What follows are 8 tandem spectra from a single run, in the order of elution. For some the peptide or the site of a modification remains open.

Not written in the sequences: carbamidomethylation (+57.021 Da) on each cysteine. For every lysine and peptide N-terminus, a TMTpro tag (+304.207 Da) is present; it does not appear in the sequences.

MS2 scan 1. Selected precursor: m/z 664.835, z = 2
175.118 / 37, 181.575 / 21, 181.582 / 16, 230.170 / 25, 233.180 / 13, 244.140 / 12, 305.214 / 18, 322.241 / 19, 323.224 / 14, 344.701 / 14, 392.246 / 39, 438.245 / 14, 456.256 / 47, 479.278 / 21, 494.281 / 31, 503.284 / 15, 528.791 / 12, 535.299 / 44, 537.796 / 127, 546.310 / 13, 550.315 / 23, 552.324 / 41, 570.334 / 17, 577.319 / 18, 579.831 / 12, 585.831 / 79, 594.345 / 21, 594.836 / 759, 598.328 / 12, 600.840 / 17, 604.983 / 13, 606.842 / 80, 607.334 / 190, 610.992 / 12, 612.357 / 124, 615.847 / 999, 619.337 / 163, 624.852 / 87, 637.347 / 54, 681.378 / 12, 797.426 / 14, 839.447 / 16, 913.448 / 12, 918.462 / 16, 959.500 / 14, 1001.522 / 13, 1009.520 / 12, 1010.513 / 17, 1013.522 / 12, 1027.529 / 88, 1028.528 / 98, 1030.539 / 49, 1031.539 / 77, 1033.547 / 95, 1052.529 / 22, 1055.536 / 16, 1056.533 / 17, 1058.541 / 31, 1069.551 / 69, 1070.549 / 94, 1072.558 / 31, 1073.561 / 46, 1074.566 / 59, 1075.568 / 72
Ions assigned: 175.12 = y1 +R; 392.25 = b1 +S; 479.28 = b2 +S; 550.32 = b3 +A; 637.35 = b4 +S; 494.28 = b7++ +PPR; 244.14 = y2-H3PO4; 594.35 = y5-H3PO4; 681.38 = y6-H3PO4; 839.45 = y8-H3PO4; 619.34 = b4-H2O; 528.79 = b8-H3PO4++; 615.85 = precursor-H3PO4++; 438.25 = SPPR internal; 305.21 = cleaved tag
Matches:
- SSASPPRS(+79.97)R 0.95
Mods: phosphorylation on S8
Molecular formula: C45[13C]7H91N16[15N]2O20P
Bond coverage: 6 of 8
Taxon: Mus musculus

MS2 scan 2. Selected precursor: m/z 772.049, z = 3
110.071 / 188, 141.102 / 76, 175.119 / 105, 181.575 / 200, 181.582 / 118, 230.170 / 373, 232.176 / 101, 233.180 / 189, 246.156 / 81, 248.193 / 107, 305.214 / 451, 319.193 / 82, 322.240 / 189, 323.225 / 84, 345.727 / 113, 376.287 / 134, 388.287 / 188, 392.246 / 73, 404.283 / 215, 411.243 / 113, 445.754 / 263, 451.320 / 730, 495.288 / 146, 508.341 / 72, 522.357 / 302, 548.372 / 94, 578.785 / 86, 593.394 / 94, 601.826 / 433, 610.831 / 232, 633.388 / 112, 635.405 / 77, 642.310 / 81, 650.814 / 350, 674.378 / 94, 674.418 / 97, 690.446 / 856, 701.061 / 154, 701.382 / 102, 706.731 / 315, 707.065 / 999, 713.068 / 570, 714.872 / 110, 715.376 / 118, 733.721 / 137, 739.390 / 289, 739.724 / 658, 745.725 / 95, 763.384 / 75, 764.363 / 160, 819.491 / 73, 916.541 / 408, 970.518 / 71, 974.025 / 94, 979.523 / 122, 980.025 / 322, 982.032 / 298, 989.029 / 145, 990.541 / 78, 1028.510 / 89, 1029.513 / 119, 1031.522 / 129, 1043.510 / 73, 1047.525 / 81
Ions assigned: 451.32 = y1 +K; 522.36 = y2 +A; 593.39 = y3 +A; 690.45 = y4 +P; 345.73 = y4++; 819.49 = y5 +E; 916.54 = y6 +P; 404.28 = b1 +V; 411.24 = b5++; 445.75 = b6-H3PO4++; 495.29 = b7-H3PO4++; 578.79 = b8-H2O++; 650.81 = b10-H3PO4++; 376.29 = a1; 739.39 = precursor-H3PO4+++; 305.21 = cleaved tag; 739.72 = precursor-H3PO4+++ isotope
Matches:
- VSSSRS(+79.97)VSGS(+79.97)PEPAAK 0.50
- VSSSRS(+79.97)VS(+79.97)GSPEPAAK 0.35
Same sequence; the site is what is uncertain.
Taxon: Mus musculus

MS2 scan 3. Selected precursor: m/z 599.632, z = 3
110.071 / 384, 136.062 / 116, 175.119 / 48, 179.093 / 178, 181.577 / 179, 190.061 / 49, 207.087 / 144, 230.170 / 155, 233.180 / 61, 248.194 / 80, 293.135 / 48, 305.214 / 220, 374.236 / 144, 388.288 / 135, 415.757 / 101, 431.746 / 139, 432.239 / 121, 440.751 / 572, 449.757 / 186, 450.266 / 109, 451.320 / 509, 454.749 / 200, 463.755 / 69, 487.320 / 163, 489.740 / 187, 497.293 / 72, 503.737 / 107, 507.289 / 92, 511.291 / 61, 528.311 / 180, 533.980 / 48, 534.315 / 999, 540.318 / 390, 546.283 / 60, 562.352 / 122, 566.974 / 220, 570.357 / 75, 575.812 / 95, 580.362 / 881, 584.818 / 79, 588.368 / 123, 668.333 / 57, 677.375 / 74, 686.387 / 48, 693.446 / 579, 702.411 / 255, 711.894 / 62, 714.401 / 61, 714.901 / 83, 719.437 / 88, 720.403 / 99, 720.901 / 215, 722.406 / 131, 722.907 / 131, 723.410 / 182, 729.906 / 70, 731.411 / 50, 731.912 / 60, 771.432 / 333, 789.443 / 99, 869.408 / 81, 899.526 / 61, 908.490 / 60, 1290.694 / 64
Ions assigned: 451.32 = y1 +K; 580.36 = y2 +E; 693.45 = y3 +L; 415.76 = y4++ +H; 562.35 = y2-H2O; 899.53 = y5-H3PO4; 450.27 = y5-H3PO4++; 507.29 = y6-H3PO4++; 487.32 = b2-H3PO4; 588.37 = b3-H3PO4; 668.33 = b3-H2O; 702.41 = b4-H3PO4; 869.41 = b5-H3PO4; 503.74 = b6-H3PO4++; 566.97 = precursor-H3PO4+++; 110.07 = imm(H); 305.21 = cleaved tag
Matches:
- S(+79.97)LTNS(+79.97)HLEK 0.98
Mods: phosphorylation on S1 and phosphorylation on S5
Molecular formula: C59[13C]14H125N15[15N]4O28P2
Bond coverage: 4 of 8
Taxon: Mus musculus

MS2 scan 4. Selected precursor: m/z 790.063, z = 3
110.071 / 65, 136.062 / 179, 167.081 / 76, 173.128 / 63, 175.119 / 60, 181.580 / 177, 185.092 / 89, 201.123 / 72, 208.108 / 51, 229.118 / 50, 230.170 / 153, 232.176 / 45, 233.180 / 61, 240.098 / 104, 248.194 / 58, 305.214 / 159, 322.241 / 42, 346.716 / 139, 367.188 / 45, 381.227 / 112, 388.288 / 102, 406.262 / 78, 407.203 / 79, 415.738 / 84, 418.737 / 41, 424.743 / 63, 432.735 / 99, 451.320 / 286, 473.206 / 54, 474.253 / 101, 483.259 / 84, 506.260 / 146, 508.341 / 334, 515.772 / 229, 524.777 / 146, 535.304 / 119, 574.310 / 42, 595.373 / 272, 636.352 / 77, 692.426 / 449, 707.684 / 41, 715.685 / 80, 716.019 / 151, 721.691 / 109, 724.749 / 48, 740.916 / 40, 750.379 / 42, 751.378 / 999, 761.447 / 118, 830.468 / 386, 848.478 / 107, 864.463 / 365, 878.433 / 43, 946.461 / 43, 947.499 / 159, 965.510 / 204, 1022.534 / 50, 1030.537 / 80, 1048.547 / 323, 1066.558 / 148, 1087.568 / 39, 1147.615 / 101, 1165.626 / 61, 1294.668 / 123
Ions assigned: 451.32 = y1 +K; 508.34 = y2 +G; 595.37 = y3 +S; 692.43 = y4 +P; 346.72 = y4++; 946.46 = y6 +SS(+79.97); 406.26 = b1 +T; 535.30 = b2 +E; 636.35 = b3 +T; 751.38 = b4 +D; 864.46 = b5 +I; 965.51 = b6 +T; 1066.56 = b7 +T; 1165.63 = b8 +V; 1294.67 = b9 +E; 761.45 = y5-H3PO4; 381.23 = y5-H3PO4++; 848.48 = y6-H3PO4; 424.74 = y6-H3PO4++; 947.50 = b6-H2O; 1048.55 = b7-H2O; 1147.62 = b8-H2O; 167.08 = PS-H2O internal; 173.13 = TV-CO internal; 185.09 = PS internal; 201.12 = TV internal; 229.12 = DI internal; 305.21 = cleaved tag
Matches:
- TETDITTVEQSS(+79.97)PSGK 0.98
Mods: phosphorylation on S12
Molecular formula: C84[13C]14H165N20[15N]4O40P
Bond coverage: 14 of 15
Taxon: Mus musculus

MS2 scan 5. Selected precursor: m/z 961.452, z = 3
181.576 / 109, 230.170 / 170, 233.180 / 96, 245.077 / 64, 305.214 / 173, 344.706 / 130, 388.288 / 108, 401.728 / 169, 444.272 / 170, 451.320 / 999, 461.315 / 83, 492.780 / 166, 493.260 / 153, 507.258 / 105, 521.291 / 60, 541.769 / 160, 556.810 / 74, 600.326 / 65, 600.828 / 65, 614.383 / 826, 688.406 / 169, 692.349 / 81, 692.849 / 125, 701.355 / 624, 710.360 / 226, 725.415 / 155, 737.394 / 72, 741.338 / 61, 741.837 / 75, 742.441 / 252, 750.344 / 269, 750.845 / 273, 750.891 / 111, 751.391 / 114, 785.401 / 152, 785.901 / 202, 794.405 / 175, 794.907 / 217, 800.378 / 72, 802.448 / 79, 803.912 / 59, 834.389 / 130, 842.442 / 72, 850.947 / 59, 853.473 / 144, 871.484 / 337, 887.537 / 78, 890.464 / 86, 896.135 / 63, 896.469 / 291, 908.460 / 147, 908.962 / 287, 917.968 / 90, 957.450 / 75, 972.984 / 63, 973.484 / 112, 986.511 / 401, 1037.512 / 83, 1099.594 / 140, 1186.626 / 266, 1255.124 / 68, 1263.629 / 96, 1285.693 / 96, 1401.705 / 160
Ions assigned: 451.32 = y1 +K; 614.38 = y2 +Y; 742.44 = y3 +Q; 871.48 = y4 +E; 986.51 = y5 +D; 1099.59 = y6 +L; 1186.63 = y7 +S; 1285.69 = y8 +V; 461.32 = b1 +R; 507.26 = b6++; 725.42 = y3-NH3; 853.47 = y4-H2O; 692.35 = y9-NH3++; 688.41 = b4-H3PO4; 344.71 = b4-H3PO4++; 802.45 = b5-H3PO4; 401.73 = b5-H3PO4++; 541.77 = b7-H3PO4++; 750.34 = b12-H3PO4++; 957.45 = b16-H3PO4++; 245.08 = DE internal; 305.21 = cleaved tag; 692.85 = y9-NH3++ isotope; 750.85 = b12-H3PO4++ isotope
Matches:
- RTGS(+79.97)NIS(+79.97)GASSDVSLDEQYK 0.80
- RT(+79.97)GSNIS(+79.97)GASSDVSLDEQYK 0.10
Same sequence; the site is what is uncertain.
Taxon: Mus musculus

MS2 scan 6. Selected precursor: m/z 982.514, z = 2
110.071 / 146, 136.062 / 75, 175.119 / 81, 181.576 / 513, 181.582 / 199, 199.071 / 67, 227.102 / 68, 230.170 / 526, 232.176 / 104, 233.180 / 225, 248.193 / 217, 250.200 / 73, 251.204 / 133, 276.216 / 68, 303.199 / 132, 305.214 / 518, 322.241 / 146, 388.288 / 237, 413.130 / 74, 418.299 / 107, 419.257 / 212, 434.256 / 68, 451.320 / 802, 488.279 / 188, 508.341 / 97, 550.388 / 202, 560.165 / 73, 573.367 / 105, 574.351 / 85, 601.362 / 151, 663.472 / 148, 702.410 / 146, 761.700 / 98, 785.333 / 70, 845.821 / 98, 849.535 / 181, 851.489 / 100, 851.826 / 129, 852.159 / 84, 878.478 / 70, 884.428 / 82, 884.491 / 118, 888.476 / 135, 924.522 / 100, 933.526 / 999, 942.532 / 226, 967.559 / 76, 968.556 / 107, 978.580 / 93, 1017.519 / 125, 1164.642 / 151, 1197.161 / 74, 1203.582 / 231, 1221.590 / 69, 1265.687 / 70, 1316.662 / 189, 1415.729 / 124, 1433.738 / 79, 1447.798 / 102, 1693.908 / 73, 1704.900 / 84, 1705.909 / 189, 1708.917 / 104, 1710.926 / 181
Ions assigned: 451.32 = y1 +K; 550.39 = y2 +V; 663.47 = y3 +L; 849.54 = y5 +GE; 978.58 = y6 +E; 1164.64 = y8 +GE; 1265.69 = y9 +T; 419.26 = b1 +N; 1447.80 = y11-H3PO4; 488.28 = b2-H3PO4; 601.36 = b3-H3PO4; 702.41 = b4-H3PO4; 888.48 = b6-H3PO4; 1017.52 = b7-H3PO4; 1203.58 = b9-H3PO4; 1316.66 = b10-H3PO4; 1415.73 = b11-H3PO4; 933.53 = precursor-H3PO4++; 305.21 = cleaved tag
Matches:
- NS(+79.97)LTGEEGELVK 0.98
Mods: phosphorylation on S2
Molecular formula: C69[13C]14H141N16[15N]4O31P
Bond coverage: 8 of 11
Taxon: Mus musculus

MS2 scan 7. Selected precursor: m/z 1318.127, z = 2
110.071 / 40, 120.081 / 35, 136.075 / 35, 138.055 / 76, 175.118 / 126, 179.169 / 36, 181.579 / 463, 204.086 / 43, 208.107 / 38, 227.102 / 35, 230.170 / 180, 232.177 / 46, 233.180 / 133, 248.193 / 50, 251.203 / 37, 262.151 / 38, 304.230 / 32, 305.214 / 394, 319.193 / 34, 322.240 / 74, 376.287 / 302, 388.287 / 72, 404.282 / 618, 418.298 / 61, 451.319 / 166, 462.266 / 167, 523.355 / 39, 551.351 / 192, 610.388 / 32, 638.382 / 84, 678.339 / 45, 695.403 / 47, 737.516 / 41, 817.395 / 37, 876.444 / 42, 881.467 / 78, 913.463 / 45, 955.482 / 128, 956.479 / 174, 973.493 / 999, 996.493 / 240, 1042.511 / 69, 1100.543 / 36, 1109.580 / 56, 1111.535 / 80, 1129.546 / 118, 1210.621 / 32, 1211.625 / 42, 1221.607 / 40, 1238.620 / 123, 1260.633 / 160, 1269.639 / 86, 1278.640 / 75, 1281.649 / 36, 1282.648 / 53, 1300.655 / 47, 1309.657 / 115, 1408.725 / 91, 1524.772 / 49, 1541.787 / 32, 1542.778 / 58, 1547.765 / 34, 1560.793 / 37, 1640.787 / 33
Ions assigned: 175.12 = y1 +R; 262.15 = y2 +S; 462.27 = y4 +SL; 678.34 = y6 +SE; 876.44 = y8 +PT; 973.49 = y9 +P; 404.28 = b1 +V; 551.35 = b2 +F; 638.38 = b3 +S; 695.40 = b4 +G; 881.47 = b6 +GE; 996.49 = b7 +D; 1109.58 = b8 +L; 1238.62 = b9 +E; 1309.66 = b10 +A; 1408.73 = b11 +V; 955.48 = y9-H2O; 1042.51 = y10-H3PO4; 1129.55 = y11-H3PO4; 1541.79 = y15-H3PO4; 376.29 = a1; 523.36 = a2; 610.39 = a3; 1210.62 = a9; 120.08 = imm(F); 305.21 = cleaved tag; 1211.63 = a9 isotope; 1542.78 = y15-H3PO4 isotope
Matches:
- VFSGGEDLEAVSS(+79.97)PPTSESLSR 0.98
Mods: phosphorylation on S13
Molecular formula: C103[13C]7H177N26[15N]2O44P
Bond coverage: 16 of 21
Taxon: Mus musculus

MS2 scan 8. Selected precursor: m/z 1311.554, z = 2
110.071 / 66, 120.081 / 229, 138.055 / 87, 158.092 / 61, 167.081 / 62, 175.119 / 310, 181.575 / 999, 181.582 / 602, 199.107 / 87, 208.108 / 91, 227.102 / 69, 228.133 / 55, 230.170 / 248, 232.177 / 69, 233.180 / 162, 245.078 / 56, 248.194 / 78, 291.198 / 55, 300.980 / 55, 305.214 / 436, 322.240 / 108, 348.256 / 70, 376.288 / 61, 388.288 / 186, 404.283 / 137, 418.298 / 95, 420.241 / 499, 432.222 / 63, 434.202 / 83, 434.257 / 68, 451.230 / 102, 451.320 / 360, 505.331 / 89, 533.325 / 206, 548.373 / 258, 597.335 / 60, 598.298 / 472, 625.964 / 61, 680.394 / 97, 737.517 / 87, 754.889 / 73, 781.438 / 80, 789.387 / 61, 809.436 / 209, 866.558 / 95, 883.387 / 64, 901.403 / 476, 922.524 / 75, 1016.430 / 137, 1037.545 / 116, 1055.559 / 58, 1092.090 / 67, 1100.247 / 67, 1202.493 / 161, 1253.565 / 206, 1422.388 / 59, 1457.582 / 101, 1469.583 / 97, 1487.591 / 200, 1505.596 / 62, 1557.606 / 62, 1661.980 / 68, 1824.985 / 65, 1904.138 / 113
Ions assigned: 175.12 = y1 +R; 451.23 = y3 +FE; 598.30 = y4 +F; 901.40 = y7 +STD; 1016.43 = y8 +D; 1202.49 = y10 +GE; 420.24 = b1 +D; 533.33 = b2 +L; 680.39 = b3 +F; 809.44 = b4 +E; 922.52 = b5 +L; 1037.55 = b6 +D; 158.09 = y1-NH3; 434.20 = y3-NH3; 883.39 = y7-H2O; 1487.59 = y13-H3PO4; 505.33 = a2; 781.44 = a4; 120.08 = imm(F); 305.21 = cleaved tag
Matches:
- DLFELDS(+79.97)SEGEDSTDFFER 0.75
- DLFELDSS(+79.97)EGEDSTDFFER 0.25
Same sequence; the site is what is uncertain.
Taxon: Mus musculus

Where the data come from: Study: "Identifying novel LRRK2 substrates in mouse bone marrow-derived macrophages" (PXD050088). The sample was taken from Mus musculus. Cells lysed in urea buffer, reduced, alkylated, digested with LysC and trypsin, TMTpro 16-plex labelled and pooled. Phosphopeptides enriched by sequential metal oxide affinity chromatography (SMOAC), basic reversed-phase fractionated, analysed on an Orbitrap Eclipse with HCD MS2 or SPS MS3. Experimental condition: material: bone marrow-derived macrophages. Peptides were generated by digestion with trypsin. Instrument and fragmentation method: Orbitrap Eclipse, HCD.